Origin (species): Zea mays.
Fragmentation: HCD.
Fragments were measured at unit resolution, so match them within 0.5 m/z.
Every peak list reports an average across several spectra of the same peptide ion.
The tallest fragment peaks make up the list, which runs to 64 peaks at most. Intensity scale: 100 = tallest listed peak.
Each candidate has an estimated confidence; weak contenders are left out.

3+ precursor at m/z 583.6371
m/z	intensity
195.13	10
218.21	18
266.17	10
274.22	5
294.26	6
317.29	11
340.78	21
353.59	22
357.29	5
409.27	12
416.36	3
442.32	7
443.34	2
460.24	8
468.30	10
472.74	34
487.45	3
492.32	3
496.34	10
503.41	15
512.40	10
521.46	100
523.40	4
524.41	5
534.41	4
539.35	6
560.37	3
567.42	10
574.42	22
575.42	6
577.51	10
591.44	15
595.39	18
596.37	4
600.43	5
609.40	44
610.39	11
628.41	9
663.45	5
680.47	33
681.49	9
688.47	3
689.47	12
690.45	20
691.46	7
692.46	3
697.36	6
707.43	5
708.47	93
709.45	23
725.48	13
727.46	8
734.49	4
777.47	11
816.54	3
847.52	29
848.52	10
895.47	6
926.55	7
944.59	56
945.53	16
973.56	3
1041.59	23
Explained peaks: y2+ at 218.21, y3+ at 317.29, y4+ at 503.41, y5+ at 574.42, y6+ at 689.47, y8+ at 847.52, y9+ at 944.59, y9++ at 472.74, y10+ at 1041.59, y10++ at 521.46, y14++ at 725.48, b6+ at 609.40, b7+ at 708.47, b10+ at 973.56, b10++ at 487.45, y9-H2O+ at 926.55, y10-H2O++ at 512.40, b5-H2O+ at 534.41, b7-H2O+ at 690.45, a5+ at 524.41, a7+ at 680.47, y5+ isotope at 575.42, b6+ isotope at 610.39, b7-H2O+ isotope at 691.46, b7+ isotope at 709.45, y8+ isotope at 848.52, y9+ isotope at 945.53
Possible identities:
1. LSVDHGVPPASDAWVAK | 99%
Modified residues: none
Chemical formula: C79H121N21O24
Share of listed intensity explained: 69%
Cleavages seen: 11 of 16